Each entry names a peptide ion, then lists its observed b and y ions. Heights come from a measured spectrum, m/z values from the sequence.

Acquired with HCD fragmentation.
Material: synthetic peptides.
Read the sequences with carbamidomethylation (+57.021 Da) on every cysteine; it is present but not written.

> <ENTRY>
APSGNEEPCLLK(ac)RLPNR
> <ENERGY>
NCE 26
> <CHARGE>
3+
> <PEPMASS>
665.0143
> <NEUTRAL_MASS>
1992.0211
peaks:
pk 169.097 14 (b2)
pk 175.119 1 (y1)
pk 256.129 5 (b3)
pk 313.151 3 (b4)
pk 386.215 1 (y3)
pk 427.194 3 (b5)
pk 556.236 4 (b6)
pk 654.882 49 (y10(2+))
pk 685.279 4 (b7)
pk 719.403 23 (y11(2+))
pk 783.925 14 (y12(2+))
pk 840.946 13 (y13(2+))
pk 869.457 35 (y14(2+))
pk 912.973 100 (y15(2+))
pk 961.499 8 (y16(2+))
END

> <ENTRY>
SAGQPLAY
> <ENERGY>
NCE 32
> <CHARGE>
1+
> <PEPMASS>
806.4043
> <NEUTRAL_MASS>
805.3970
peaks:
pk 159.076 28 (b2)
pk 182.081 5 (y1)
pk 216.098 7 (b3)
pk 253.118 17 (y2)
pk 344.156 20 (b4)
pk 366.202 7 (y3)
pk 441.209 8 (b5)
pk 463.255 100 (y4)
pk 554.293 12 (b6)
pk 625.330 12 (b7)
END

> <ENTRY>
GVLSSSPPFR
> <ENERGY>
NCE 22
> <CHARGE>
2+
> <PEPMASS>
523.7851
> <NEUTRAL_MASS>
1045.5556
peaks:
pk 157.097 20 (b2)
pk 175.119 1 (y1)
pk 270.181 43 (b3)
pk 357.213 33 (b4)
pk 419.240 4 (y3)
pk 444.245 13 (b5)
pk 445.740 77 (y8(2+))
pk 516.293 71 (y4)
pk 531.277 17 (b6)
pk 603.325 55 (y5)
pk 690.357 85 (y6)
pk 777.389 100 (y7)
pk 872.451 3 (b9)
pk 890.473 30 (y8)
END

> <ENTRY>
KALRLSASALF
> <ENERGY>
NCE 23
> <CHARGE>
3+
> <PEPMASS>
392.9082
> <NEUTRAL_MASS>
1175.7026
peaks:
pk 166.086 85 (y1)
pk 279.170 4 (y2)
pk 370.742 2 (b7(2+))
pk 414.259 8 (b8(2+))
pk 449.777 100 (b9(2+))
pk 469.325 1 (b4)
pk 506.319 56 (b10(2+))
pk 582.409 1 (b5)
pk 740.478 1 (b7)
pk 827.510 2 (b8)
pk 898.547 29 (b9)
END

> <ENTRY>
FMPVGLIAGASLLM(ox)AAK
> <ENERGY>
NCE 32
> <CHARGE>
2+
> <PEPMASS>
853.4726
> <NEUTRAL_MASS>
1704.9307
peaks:
pk 147.113 5 (y1)
pk 218.150 5 (y2)
pk 279.116 20 (b2)
pk 289.187 10 (y3)
pk 376.169 8 (b3)
pk 436.222 17 (y4)
pk 475.237 3 (b4)
pk 532.259 6 (b5)
pk 549.307 13 (y5)
pk 645.343 15 (b6)
pk 662.391 7 (y6)
pk 714.418 39 (y15(2+))
pk 749.423 20 (y7)
pk 758.427 4 (b7)
pk 779.938 4 (y16(2+))
pk 820.460 13 (y8)
pk 829.464 3 (b8)
pk 877.481 69 (y9)
pk 948.518 100 (y10)
pk 1061.602 62 (y11)
pk 1174.686 11 (y12)
pk 1231.708 45 (y13)
pk 1330.776 7 (y14)
pk 1427.829 17 (y15)
END

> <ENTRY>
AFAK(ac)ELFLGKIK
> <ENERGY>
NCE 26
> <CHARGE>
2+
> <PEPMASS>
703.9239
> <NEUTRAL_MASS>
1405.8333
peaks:
pk 147.113 15 (y1)
pk 219.113 32 (b2)
pk 260.197 16 (y2)
pk 290.150 11 (b3)
pk 388.292 6 (y3)
pk 445.313 26 (y4)
pk 460.255 15 (b4)
pk 558.397 17 (y5)
pk 559.353 31 (y9(2+))
pk 574.329 2 (b10(2+))
pk 589.298 13 (b5)
pk 594.871 100 (y10(2+))
pk 668.405 31 (y11(2+))
pk 702.382 12 (b6)
pk 705.466 31 (y6)
pk 818.550 34 (y7)
pk 849.451 10 (b7)
pk 947.592 58 (y8)
pk 962.535 10 (b8)
pk 1019.556 4 (b9)
pk 1117.698 26 (y9)
pk 1147.651 5 (b10)
pk 1188.735 37 (y10)
pk 1260.735 14 (b11)
END

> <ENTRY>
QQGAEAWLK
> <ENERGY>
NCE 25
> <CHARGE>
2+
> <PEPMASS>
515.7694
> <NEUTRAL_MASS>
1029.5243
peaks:
pk 147.113 48 (y1)
pk 257.124 21 (b2)
pk 260.197 37 (y2)
pk 359.200 2 (y6(2+))
pk 387.711 5 (y7(2+))
pk 446.276 29 (y3)
pk 451.740 4 (y8(2+))
pk 517.313 61 (y4)
pk 646.356 51 (y5)
pk 717.393 12 (y6)
pk 771.342 1 (b7)
pk 774.414 100 (y7)
pk 884.426 2 (b8)
pk 902.473 3 (y8)
END

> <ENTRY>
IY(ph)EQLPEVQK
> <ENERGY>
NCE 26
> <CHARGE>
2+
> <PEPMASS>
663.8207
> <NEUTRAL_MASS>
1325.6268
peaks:
pk 147.113 8 (y1)
pk 275.171 8 (y2)
pk 357.121 42 (b2)
pk 374.240 8 (y3)
pk 486.164 18 (b3)
pk 503.282 3 (y4)
pk 600.335 100 (y5)
pk 607.279 2 (y9(2+))
pk 614.222 42 (b4)
pk 713.419 27 (y6)
pk 727.306 34 (b5)
pk 841.478 12 (y7)
pk 953.402 3 (b7)
pk 970.520 40 (y8)
pk 1052.470 4 (b8)
pk 1180.529 1 (b9)
pk 1213.550 20 (y9)
END

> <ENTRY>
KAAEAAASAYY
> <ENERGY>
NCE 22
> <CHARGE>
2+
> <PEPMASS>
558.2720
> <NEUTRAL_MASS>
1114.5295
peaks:
pk 182.081 91 (y1)
pk 345.145 58 (y2)
pk 386.203 18 (b9(2+))
pk 400.219 3 (b4)
pk 416.182 4 (y3)
pk 467.735 28 (b10(2+))
pk 471.256 4 (b5)
pk 503.214 5 (y4)
pk 542.293 7 (b6)
pk 574.251 3 (y5)
pk 613.330 11 (b7)
pk 645.288 2 (y6)
pk 700.362 9 (b8)
pk 771.400 100 (b9)
pk 934.463 88 (b10)
END

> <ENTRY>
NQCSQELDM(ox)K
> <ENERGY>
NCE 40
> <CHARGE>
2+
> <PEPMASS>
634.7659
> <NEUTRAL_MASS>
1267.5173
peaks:
pk 147.113 27 (y1)
pk 243.109 61 (b2)
pk 294.148 100 (y2)
pk 403.139 17 (b3)
pk 409.175 44 (y3)
pk 490.171 1 (b4)
pk 522.259 28 (y4)
pk 651.302 22 (y5)
pk 779.360 5 (y6)
pk 866.392 18 (y7)
pk 1026.423 7 (y8)
END

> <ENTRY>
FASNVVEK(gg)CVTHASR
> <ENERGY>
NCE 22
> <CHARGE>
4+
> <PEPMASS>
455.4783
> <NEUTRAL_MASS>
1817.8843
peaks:
pk 175.119 1 (y1)
pk 191.103 2 (y5(3+))
pk 219.113 22 (b2)
pk 235.627 2 (y4(2+))
pk 262.151 3 (y2)
pk 286.151 2 (y5(2+))
pk 333.188 3 (y3)
pk 335.685 2 (y6(2+))
pk 358.182 4 (y8(3+))
pk 401.196 8 (y9(3+))
pk 415.701 8 (y7(2+))
pk 420.188 10 (b4)
pk 434.219 19 (y10(3+))
pk 467.242 7 (y11(3+))
pk 470.247 5 (y4)
pk 496.242 6 (b12(3+))
pk 505.256 8 (y12(3+))
pk 519.256 40 (b5)
pk 519.921 4 (b13(3+))
pk 534.267 79 (y13(3+))
pk 536.769 28 (y8(2+))
pk 557.946 58 (y14(3+))
pk 571.295 4 (y5)
pk 601.291 100 (y9(2+))
pk 650.825 77 (y10(2+))
pk 700.359 22 (y11(2+))
pk 757.381 6 (y12(2+))
pk 830.394 3 (y7)
END

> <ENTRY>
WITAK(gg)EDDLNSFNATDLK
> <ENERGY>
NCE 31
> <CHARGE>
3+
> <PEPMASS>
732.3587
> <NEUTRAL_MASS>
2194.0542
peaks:
pk 147.113 30 (y1)
pk 260.197 53 (y2)
pk 300.171 56 (b2)
pk 375.224 27 (y3)
pk 401.218 10 (b3)
pk 472.255 5 (b4)
pk 476.271 36 (y4)
pk 547.309 39 (y5)
pk 661.352 76 (y6)
pk 694.328 4 (b11(2+))
pk 714.393 9 (b5)
pk 808.420 65 (y7)
pk 843.436 4 (b6)
pk 860.402 10 (b14(2+))
pk 862.410 42 (y14(2+))
pk 895.452 100 (y8)
pk 897.929 16 (y15(2+))
pk 948.453 54 (y16(2+))
pk 1004.995 7 (y17(2+))
pk 1009.495 82 (y9)
pk 1073.490 11 (b8)
pk 1122.579 16 (y10)
pk 1186.574 6 (b9)
pk 1237.606 18 (y11)
pk 1352.633 23 (y12)
pk 1481.675 21 (y13)
END